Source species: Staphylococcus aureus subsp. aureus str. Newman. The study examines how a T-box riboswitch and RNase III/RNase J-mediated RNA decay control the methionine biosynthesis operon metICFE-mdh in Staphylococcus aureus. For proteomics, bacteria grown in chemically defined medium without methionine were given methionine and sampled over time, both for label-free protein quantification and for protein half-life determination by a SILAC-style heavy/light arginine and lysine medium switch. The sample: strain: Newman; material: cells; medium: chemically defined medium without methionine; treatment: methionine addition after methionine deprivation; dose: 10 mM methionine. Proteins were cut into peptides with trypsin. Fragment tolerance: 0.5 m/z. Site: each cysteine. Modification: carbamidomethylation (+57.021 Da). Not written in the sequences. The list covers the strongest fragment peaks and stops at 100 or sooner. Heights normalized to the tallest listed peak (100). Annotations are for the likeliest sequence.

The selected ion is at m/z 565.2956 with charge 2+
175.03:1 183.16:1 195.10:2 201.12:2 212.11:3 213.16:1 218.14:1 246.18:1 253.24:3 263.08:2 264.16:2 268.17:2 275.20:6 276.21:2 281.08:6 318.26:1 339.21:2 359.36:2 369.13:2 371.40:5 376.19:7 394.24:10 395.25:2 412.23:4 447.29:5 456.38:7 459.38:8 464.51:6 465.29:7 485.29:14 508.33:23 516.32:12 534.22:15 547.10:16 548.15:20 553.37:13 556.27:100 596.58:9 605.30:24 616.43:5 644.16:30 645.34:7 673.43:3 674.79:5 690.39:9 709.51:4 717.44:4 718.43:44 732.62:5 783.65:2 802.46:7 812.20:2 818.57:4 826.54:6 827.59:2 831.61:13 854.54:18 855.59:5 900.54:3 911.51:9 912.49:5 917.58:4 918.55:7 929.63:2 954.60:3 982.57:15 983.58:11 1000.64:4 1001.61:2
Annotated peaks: 318.26 y3, 447.29 y4, 534.22 y5, 605.30 y6, 718.43 y7, 831.61 y8, 918.55 y9, 212.11 b2, 412.23 b4, 983.58 b10, 516.32 y5-H2O, 900.54 y9-H2O, 195.10 b2-NH3, 281.08 b3-H2O, 394.24 b4-H2O, 508.33 b5-NH3 or y10^2+, 556.27 prec-H2O^2+
Ranked matches:
1. NPSILASENGK	confident, 99%
Elemental formula: C47H80N14O18
Monoisotopic mass: 1128.5775 Da
Mass error: -0.8 ppm
Intensity explained: 48%
Bond coverage: 8 of 10
From protein: Aminotransferase (NWMN_2460, A0A0H3KF73)
Organism: Staphylococcus aureus
Observed mass: 1128.577 Da